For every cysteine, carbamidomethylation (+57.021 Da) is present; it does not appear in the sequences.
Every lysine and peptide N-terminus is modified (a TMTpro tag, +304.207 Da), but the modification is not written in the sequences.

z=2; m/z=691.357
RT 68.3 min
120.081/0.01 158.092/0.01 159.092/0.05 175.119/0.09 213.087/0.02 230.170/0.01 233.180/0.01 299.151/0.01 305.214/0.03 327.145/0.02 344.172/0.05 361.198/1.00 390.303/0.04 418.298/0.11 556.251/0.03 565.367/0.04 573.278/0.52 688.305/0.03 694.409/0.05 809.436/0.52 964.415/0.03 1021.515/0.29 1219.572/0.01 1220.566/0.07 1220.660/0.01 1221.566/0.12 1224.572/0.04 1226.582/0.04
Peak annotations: y1 +R at 175.119, y2 +W at 361.198, y4 +PD at 573.278, y5 +D at 688.305, y7 +FE at 964.415, b1 +I at 418.298, b2 +F at 565.367, b3 +E at 694.409, b4 +D at 809.436, b6 +PD at 1021.515, y1-NH3 at 158.092, y2-NH3 at 344.172, y4-NH3 at 556.251, a1 at 390.303, internal DP at 213.087, imm F at 120.081, imm W at 159.092, whole tag at 305.214
Sequences that fit: {"IFEDPDWR": "99%"}
Mods: only the fixed ones
Formula: C58[13C]7H93N13[15N]2O18
Theoretical neutral mass: 1380.6999 Da
Share of listed intensity explained: 89%
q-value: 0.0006
Protein's organism: Mus musculus
Precursor neutral mass: 1380.699 Da
Specificity: one end was not made by the enzyme
Order not fixed by the main ion series: P5-D6

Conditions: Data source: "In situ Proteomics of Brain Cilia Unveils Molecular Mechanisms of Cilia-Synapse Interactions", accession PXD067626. The sample was taken from Mus musculus. Sample conditions: extract: streptavidin-enriched biotinylated proteins; fraction: fraction 4. Enzyme: trypsin. Fragmented using HCD.